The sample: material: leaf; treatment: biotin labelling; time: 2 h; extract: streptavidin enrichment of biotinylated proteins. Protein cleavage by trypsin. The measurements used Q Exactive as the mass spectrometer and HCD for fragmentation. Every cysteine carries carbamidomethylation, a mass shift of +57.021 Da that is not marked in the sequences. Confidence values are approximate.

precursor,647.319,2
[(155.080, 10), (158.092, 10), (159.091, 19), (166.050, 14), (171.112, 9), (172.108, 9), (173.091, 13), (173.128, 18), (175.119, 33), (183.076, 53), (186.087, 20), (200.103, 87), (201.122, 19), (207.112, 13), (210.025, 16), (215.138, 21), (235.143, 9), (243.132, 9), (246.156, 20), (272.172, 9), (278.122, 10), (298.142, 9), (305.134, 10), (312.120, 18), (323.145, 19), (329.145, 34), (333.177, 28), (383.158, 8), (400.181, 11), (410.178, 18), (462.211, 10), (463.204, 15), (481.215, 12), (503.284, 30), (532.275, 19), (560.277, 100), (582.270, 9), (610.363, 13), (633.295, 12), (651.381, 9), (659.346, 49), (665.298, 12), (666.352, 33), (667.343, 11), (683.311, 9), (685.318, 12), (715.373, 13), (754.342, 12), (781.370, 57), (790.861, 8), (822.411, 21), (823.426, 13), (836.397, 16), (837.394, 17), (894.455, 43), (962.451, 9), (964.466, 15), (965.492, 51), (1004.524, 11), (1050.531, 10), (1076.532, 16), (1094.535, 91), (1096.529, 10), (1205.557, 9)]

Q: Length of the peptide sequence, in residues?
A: It contains 12 residues.

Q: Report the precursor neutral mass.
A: 1292.623 Da, calculated as (m/z − 1.00728) × 2.

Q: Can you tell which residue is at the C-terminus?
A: Lysine, symbol K.

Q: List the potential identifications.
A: AQEAIDYGIADK
ID confidence: very high

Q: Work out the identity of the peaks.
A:
171.11: int(GI)
172.11: a2
183.08: b2-17
200.10: b2
312.12: b3-17
329.15: b3
333.18: y3
383.16: b4-17
400.18: b4
503.28: y5
666.35: y6
781.37: y7
894.46: y8
965.49: y9
1076.53: y10-18
1094.54: y10
1205.56: y11-17

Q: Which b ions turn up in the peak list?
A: b2, b3 and b4.

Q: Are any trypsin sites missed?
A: No.

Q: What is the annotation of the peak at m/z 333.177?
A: Peak at m/z 333.177, assigned y3: the last 3 residues (ADK), charge 1+.